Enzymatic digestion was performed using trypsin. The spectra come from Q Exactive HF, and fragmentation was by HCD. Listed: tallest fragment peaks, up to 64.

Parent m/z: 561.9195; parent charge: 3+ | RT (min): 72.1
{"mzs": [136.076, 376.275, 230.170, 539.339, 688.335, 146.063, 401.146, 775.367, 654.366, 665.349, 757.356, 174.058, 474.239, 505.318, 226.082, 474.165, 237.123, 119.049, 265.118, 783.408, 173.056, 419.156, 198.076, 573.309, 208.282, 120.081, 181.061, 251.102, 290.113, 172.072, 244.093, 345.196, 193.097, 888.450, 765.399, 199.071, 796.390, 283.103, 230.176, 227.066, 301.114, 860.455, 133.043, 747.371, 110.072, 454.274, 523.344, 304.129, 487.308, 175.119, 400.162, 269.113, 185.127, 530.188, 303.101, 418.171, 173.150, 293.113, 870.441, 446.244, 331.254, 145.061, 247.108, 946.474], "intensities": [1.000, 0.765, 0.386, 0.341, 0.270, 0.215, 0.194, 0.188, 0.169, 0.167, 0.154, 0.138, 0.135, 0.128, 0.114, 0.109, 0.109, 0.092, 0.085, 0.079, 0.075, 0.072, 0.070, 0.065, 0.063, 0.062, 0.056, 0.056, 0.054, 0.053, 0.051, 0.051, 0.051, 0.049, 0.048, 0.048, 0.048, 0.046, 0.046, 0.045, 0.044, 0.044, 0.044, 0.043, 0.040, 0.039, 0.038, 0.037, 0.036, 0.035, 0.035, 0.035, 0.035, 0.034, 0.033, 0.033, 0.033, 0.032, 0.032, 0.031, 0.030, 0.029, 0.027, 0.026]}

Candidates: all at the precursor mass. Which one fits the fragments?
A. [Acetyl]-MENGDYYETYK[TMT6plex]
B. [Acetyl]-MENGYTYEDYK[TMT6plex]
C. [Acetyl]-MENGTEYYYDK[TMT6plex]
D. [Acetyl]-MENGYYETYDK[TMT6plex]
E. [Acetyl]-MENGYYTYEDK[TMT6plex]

Answer: B

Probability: 99%
Ions assigned:
  376.275 y1
  539.339 y2
  654.366 y3
  783.408 y4
  946.474 y5
  174.058 b1
  303.101 b2
  474.165 b4
  765.399 y4-H2O
  146.063 a1
  172.072 internal NG
  226.082 internal EN-H2O
  237.123 internal YT-CO
  244.093 internal EN
  247.108 internal YT-H2O
  265.118 internal YT
  283.103 internal ENG-H2O
  293.113 internal YE
  301.114 internal ENG
  136.076 imm. Y
  230.170 intact tag